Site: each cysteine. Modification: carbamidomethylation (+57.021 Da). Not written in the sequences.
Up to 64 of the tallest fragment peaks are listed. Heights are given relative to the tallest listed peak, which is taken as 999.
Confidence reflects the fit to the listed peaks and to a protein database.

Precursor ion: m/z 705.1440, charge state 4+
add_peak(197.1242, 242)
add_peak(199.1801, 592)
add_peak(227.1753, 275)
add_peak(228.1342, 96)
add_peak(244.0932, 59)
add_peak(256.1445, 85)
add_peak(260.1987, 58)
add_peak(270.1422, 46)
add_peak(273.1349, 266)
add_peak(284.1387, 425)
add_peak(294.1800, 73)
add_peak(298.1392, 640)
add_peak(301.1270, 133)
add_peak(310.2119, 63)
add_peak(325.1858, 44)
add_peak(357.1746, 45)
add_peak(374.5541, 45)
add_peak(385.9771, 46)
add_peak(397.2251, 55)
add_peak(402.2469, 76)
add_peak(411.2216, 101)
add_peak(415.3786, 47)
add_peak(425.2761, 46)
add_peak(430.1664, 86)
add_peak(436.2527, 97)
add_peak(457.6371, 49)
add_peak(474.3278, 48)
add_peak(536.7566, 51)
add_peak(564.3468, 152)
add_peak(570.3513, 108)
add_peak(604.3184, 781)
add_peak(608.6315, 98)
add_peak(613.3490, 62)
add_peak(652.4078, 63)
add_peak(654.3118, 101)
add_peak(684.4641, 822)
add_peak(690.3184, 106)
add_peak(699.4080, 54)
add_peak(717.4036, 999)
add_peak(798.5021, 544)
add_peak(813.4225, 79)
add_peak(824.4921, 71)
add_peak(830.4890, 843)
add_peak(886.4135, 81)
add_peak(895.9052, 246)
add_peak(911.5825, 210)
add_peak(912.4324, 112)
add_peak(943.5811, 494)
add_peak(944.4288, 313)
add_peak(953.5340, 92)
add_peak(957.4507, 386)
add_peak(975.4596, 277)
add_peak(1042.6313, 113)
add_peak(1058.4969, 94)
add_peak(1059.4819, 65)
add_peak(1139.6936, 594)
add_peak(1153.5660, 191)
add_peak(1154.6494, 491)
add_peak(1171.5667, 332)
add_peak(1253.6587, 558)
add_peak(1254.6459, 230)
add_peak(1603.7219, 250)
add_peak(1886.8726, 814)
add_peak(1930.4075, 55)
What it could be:
1. NWEFLKPAPAVPAELGGEINPLTLLK, 90%
Mods: none | Molecular formula: C133H209N31O36 | Calculated mass: 2816.5477 Da | Error: -0.3 ppm | Bond coverage: 10 of 25 | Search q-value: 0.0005 | Observed mass: 2816.547 Da
Marked peaks: y6 (684.4641) | b11 (1253.6587) | y7 (798.5021) | y11 (1154.6494) | a2 (273.1349) | y8 (911.5825) | b2 (301.1270) | b5 (690.3184) | b3 (430.1664) | y2 (260.1987) | y4 (474.3278)

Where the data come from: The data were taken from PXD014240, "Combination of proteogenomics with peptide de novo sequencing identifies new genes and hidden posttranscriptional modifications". Species: Sordaria macrospora. Sample conditions: strain: R19027 (wild type); genotype: wild type; genome: PRJNA391581; material: mycelium; time: 7 days; medium: BMM liquid medium; method: trypsin digestion, pH 8. Enzyme: trypsin.